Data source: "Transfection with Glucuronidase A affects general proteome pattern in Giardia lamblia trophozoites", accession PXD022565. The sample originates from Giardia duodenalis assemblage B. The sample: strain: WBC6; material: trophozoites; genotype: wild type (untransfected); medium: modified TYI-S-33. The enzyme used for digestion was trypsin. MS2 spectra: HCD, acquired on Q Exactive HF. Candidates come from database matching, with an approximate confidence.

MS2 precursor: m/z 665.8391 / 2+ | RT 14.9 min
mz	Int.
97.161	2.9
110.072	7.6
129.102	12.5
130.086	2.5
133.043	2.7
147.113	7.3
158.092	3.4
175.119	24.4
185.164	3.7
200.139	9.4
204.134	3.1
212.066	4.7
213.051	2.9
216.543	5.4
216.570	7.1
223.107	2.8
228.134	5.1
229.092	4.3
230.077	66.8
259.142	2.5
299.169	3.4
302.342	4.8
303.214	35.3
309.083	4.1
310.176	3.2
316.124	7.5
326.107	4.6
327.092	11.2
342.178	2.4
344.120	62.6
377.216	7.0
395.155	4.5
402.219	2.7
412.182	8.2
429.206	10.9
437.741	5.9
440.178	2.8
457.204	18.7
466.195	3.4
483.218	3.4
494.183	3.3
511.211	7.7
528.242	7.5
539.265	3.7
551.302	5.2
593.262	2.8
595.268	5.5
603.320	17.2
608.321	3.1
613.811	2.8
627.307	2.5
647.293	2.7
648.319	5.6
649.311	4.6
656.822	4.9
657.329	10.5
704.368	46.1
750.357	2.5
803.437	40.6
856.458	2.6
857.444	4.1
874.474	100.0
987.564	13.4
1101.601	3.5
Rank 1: DNNLAVTGQDKR (prob. 50%) or DNNIAVTGQDKR (prob. 50%)
The sequence fits with Ile and with Leu.
Measured neutral mass: 1329.664 Da
Matched peaks, assuming the first: y(1)-NH3 158.092, y(1) 175.119, NL-CO internal 200.139, b(2)-H2O 212.066, b(2)-NH3 213.051, NL internal 228.134, NN internal 229.092, b(2) 230.077, NLA internal 299.169, y(2) 303.214, a(3) 316.124, b(3)-H2O 326.107, b(3)-NH3 327.092, NNL internal 342.178, b(3) 344.120, y(7)²⁺ 402.219, a(4) 429.206, y(8)²⁺ 437.741, b(4)-NH3 440.178, b(4) 457.204, b(5)-NH3 511.211, b(5) 528.242, y(10)²⁺ 551.302, y(5) 603.320, y(11)²⁺ 608.321, b(6) 627.307, prec-NH3²⁺ 657.329, y(6) 704.368, y(7) 803.437, y(8)-H2O 856.458, y(8)-NH3 857.444, y(8) 874.474, y(9) 987.564, y(10) 1101.601